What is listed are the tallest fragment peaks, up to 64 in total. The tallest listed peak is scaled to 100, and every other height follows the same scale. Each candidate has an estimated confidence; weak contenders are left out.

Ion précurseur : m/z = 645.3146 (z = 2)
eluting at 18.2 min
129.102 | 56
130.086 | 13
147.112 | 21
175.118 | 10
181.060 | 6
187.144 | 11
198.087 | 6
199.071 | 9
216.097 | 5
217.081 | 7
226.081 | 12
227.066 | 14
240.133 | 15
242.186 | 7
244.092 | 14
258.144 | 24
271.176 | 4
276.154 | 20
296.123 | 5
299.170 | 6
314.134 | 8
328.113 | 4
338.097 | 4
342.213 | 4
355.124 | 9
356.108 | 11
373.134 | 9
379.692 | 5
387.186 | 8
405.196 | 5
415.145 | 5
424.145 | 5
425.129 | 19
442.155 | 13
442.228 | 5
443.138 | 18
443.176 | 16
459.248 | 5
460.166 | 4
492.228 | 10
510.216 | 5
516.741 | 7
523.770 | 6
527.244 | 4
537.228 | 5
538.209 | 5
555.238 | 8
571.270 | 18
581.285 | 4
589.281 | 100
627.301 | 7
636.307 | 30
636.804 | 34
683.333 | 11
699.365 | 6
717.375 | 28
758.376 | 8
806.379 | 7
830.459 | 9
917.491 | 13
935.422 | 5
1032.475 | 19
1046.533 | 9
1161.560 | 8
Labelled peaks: 147.112 is y1 +K | 276.154 is y2 +E | 405.196 is y3 +E | 492.228 is y4 +S | 589.281 is y5 +P | 717.375 is y6 +K | 830.459 is y7 +L | 917.491 is y8 +S | 459.248 is y8^2+ | 1046.533 is y9 +E | 523.770 is y9^2+ | 1161.560 is y10 +D | 581.285 is y10^2+ | 244.092 is b2 +QD | 373.134 is b3 +E | 460.166 is b4 +S | 129.102 is y1-H2O | 130.086 is y1-NH3 | 258.144 is y2-H2O | 387.186 is y3-H2O | 571.270 is y5-H2O | 699.365 is y6-H2O | 226.081 is b2-H2O | 227.066 is b2-NH3 | 355.124 is b3-H2O | 356.108 is b3-NH3 | 442.155 is b4-H2O | 443.138 is b4-NH3 | 555.238 is b5-H2O | 683.333 is b6-H2O | 216.097 is a2 | 636.307 is precursor-H2O^2+ | 636.804 is precursor-NH3^2+ | 199.071 is int ES-H2O | 217.081 is int ES | 242.186 is int LK | 296.123 is int PSE-H2O | 314.134 is int PSE | 442.228 is int KPSE | 443.176 is int PSEE
Possible peptides:
1) QDESLKPSEEK (99%)
Modified residues: none; Monoisotopic mass: 1288.6147 Da; Mass error: -0.0 ppm; Intensity explained: 78%; Backbone bonds with an ion: 10 of 10; Protein: Titin (TTN, Q8WZ42); Organism: Homo sapiens; Precursor neutral mass: 1288.615 Da

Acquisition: The sample derives from Homo sapiens. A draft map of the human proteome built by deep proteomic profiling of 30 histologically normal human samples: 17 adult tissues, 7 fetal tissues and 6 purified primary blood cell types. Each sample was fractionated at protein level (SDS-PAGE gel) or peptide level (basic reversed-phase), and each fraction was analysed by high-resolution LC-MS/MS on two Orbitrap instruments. Recorded for this sample: clinical group: histologically normal; time: adult; material: heart; extract: SDS-PAGE gel protein fractionation; method: gel fractionation, LTQ Orbitrap Elite; fraction: 04. Protease for the digest: trypsin. Method used for fragmentation: HCD.